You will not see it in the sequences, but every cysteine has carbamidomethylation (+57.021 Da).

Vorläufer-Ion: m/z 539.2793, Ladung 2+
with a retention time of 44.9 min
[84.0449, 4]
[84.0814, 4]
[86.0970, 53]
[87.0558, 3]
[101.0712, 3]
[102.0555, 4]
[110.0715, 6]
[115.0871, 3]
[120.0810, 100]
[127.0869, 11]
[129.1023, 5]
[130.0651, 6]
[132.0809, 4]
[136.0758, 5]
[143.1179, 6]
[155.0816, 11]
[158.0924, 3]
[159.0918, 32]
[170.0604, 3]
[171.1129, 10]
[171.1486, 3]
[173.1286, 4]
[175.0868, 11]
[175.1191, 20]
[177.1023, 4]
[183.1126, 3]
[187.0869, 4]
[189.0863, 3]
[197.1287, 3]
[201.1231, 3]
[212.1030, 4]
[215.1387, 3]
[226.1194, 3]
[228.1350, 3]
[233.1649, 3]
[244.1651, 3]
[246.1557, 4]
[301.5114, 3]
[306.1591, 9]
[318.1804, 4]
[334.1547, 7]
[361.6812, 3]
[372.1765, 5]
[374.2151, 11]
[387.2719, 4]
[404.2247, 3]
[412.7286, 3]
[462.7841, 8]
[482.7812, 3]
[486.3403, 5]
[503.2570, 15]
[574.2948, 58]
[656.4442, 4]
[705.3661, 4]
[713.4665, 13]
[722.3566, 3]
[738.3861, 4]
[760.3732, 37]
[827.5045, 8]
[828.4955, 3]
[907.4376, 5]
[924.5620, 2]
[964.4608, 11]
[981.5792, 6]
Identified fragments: 84.04 = imm E-H2O | 86.10 = imm L/I | 101.07 = imm Q | 102.06 = imm E | 120.08 = imm F | 143.12 = a2 | 158.09 = y1-NH3 | 159.09 = imm W | 171.11 = b2 | 175.12 = y1 | 246.16 = y2 | 306.16 = FW-CO internal | 318.18 = b3 | 334.15 = FW internal | 372.18 = y6-NH3++ | 374.22 = y3 | 503.26 = y4 | 574.29 = y5 | 760.37 = y6 | 907.44 = y7 | 964.46 = y8
Leading candidate: LGFWAEQAR
Estimated confidence: confident
Other candidates: -
Modifications: none
Formula: C50H72N14O13
Theoretical neutral mass: 1076.5403 Da
Error: +3.4 ppm
Backbone bonds with an ion: 8 of 8
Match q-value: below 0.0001
Protein match: Acetyl-coenzyme A synthetase (acs, A0ABY6I953)
Residues: 41-49
Organism: Streptomyces peucetius
Neutral mass: 1076.544 Da
Residues the ladder does not order: none

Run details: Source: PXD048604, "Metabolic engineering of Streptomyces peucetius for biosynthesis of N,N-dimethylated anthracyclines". In terms of species, the sample is from Streptomyces peucetius subsp. caesius. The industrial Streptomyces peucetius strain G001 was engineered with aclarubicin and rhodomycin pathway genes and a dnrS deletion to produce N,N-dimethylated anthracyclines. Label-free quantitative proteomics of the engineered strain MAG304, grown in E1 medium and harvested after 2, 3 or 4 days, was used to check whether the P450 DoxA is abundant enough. Proteolysis: trypsin. The fragmentation method was HCD, and the measurements were made on Q Exactive HF.